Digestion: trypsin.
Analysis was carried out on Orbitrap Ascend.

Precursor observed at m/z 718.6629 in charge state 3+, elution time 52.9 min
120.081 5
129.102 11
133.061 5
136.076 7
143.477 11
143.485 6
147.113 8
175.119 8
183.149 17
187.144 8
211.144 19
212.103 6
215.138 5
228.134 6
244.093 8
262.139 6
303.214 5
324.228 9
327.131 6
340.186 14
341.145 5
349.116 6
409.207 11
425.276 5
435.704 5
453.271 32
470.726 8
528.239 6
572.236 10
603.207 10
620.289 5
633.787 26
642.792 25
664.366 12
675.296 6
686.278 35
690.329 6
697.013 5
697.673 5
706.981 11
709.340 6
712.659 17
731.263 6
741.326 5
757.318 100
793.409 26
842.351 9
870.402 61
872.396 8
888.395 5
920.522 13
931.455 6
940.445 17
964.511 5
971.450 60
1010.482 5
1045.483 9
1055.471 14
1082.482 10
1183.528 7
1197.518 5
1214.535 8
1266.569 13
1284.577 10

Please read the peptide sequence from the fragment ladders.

For precursor m/z 718.6629 and charge 3+: neutral mass 2152.967 Da.

y ions in order from the C-terminus, measured from water plus a proton (19.018):
y1 147.113: +128.095 = K
y2 262.139: +115.026 = D
y3 409.207: +147.068 = F
y4 572.236: +163.029 = M(+31.99)
y5 686.278: +114.042 = N
y6 757.318: +71.040 = A
y7 870.402: +113.084 = L/I
y8 971.450: +101.048 = T
y10 1214.535: +243.085 = a gap (could be D + Q, or E + N, or G + W, in either order)
Whole peptide (MH+) minus the last y ion: 939.44 = a gap that this step does not resolve

b-ion series, N-terminus onward, starting at 1.007 (a proton):
b2 211.144: +210.137 = a gap (could be L/I + P, in either order)
b3 324.228: +113.084 = L/I
b4 453.271: +129.043 = E
b6 664.366: +211.095 = a gap (could be N + P, in either order)
b7 793.409: +129.043 = E
b8 940.445: +147.036 = M(+15.99)
b9 1055.471: +115.026 = D
b10 1183.528: +128.057 = Q
b11 1284.577: +101.049 = T

What the steps support is <gap 210.137>LE<gap 211.095>EM(+15.99)DQTLANM(+31.99)FDK; they leave the rest open. Any L could be I.

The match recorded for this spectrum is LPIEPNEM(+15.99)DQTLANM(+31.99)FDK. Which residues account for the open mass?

210.137 Da is LP, whose residues add up to 210.137.
211.095 Da is PN, whose residues add up to 211.096.
Whole peptide: calculated 2152.966 Da, measured 2152.967.

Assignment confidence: 0.85
Peak assignments: 120.08 [F immonium]; 129.10 [y1-H2O]; 147.11 [y1]; 183.15 [a2]; 187.14 [int. TL-CO]; 211.14 [b2]; 212.10 [int. PN]; 215.14 [int. TL]; 244.09 [int. NE]; 262.14 [y2]; 324.23 [b3]; 340.19 [int. PIE]; 341.15 [int. EPN]; 349.12 [int. ANM(+31.99)]; 409.21 [y3]; 425.28 [a4]; 435.70 [y7++]; 453.27 [b4]; 572.24 [y4]; 603.21 [int. PNEM(+15.99)D]; 664.37 [b6]; 686.28 [y5]; 712.66 [precursor-H2O+++]; 731.26 [int. PNEM(+15.99)DQ]; 757.32 [y6]; 793.41 [b7]; 842.35 [y14-H2O++]; 870.40 [y7]; 940.45 [b8]; 971.45 [y8]; 1055.47 [b9]; 1082.48 [y9-NH3]; 1183.53 [b10]; 1197.52 [y10-NH3]; 1214.54 [y10]; 1266.57 [b11-H2O]; 1284.58 [b11]